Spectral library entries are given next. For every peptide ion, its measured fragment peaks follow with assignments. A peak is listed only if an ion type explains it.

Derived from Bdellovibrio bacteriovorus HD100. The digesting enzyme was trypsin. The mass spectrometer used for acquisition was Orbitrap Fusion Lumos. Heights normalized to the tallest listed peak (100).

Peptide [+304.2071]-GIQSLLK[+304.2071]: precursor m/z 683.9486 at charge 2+
305.2133=26 <whole tag>
362.2350=37 <b1>
447.3250=18 <a2>
451.3191=100 <y1>
475.3197=40 <b2>
564.4028=54 <y2>
575.3806=6 <a3>
603.3768=48 <b3>
662.4129=8 <a4>
675.4353=13 <p-17^2>
677.4863=26 <y3>
690.4095=50 <b4>
764.5175=47 <y4>
775.4987=18 <a5>
785.4828=17 <b5-18>
803.4930=60 <b5>
874.5591=3 <y5-18>
875.5521=8 <y5-17>
888.5839=4 <a6>
892.5807=23 <y5>
916.5769=55 <b6>
1005.6615=10 <y6>
Assignment confidence: confident

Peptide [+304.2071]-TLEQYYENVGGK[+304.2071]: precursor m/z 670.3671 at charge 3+
136.0755=58 <Y immonium>
244.0928=3 <int(EN)>
265.1176=3 <int(YE-28)>
293.1127=10 <int(YE)>
299.1384=8 <int(YY-28)>
305.2138=6 <whole tag>
327.1335=3 <int(YY)>
371.1923=2 <int(LEQ)>
406.2629=10 <b1>
407.1541=5 <int(YEN)>
451.3201=8 <y1>
508.3420=21 <y2>
519.3466=19 <b2>
565.3629=100 <y3>
648.3882=33 <b3>
664.4312=13 <y4>
748.4510=6 <a4>
758.4368=2 <b4-18>
761.4493=3 <y5-17>
776.4469=91 <b4>
778.4733=11 <y5>
890.4879=4 <y6-17>
907.5182=4 <y6>
911.5165=9 <a5>
939.5101=55 <b5>
1053.5563=1 <y7-17>
1102.5714=6 <b6>
1231.6135=6 <b7>
1345.6659=4 <b8>
Assignment confidence: confident

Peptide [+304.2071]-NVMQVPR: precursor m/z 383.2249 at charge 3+
175.1189=12 <y1>
255.1447=23 <y2-17>
260.1051=4 <int(MQ)>
272.1713=27 <y2>
305.2148=9 <whole tag>
371.2392=18 <y3>
391.2622=14 <a1>
419.2569=100 <b1>
481.2856=12 <y4-18>
482.2717=22 <y4-17>
490.3312=34 <a2>
499.2969=79 <y4>
518.3249=87 <b2>
630.3355=17 <y5>
649.3646=6 <b3>
Assignment confidence: confident